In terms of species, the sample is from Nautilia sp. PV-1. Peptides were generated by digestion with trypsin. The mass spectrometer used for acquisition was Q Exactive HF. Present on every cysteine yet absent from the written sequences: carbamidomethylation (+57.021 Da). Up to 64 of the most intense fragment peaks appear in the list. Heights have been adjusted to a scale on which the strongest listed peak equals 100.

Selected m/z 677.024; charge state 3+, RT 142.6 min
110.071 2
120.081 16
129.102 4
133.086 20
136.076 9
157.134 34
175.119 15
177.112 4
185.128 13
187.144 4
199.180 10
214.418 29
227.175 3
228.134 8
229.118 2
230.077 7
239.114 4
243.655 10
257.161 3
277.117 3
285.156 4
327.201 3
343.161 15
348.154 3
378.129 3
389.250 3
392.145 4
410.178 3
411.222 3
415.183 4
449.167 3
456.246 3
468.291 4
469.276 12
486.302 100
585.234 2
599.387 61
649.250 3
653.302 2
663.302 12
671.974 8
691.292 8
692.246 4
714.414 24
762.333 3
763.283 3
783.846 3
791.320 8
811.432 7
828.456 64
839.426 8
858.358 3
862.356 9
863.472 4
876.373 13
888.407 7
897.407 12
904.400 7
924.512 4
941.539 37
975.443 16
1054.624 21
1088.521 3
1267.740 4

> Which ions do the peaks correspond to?
y1 +R = 175.119; y3 +TL = 389.250; y4 +P = 486.302; y4^2+ = 243.655; y5 +I = 599.387; y6 +D = 714.414; y7 +N = 828.456; y8 +I = 941.539; y9 +I = 1054.624; y12 +GGV = 1267.740; b2 +AI = 185.128; b4 +DD = 415.183; b6 +FE = 691.292; b7 +A = 762.333; b9 +GG = 876.373; b10 +V = 975.443; b11 +I = 1088.521; y4-H2O = 468.291; y4-NH3 = 469.276; y7-NH3 = 811.432; y8-NH3 = 924.512; b9-H2O = 858.358; a2 = 157.134; a6 = 663.302; II-CO internal = 199.180; II internal = 227.175; IN internal = 228.134; ID internal = 229.118; ND internal = 230.077; FE internal = 277.117; AGGV internal = 285.156; GGVI internal = 327.201; IND internal = 343.161; FEA internal = 348.154; DDF internal = 378.129; DFE internal = 392.145; IIND internal = 456.246; F immonium = 120.081

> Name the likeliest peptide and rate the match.
AIDDFEAGGVIINDIPTLR (0.99)

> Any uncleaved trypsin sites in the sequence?
None were missed.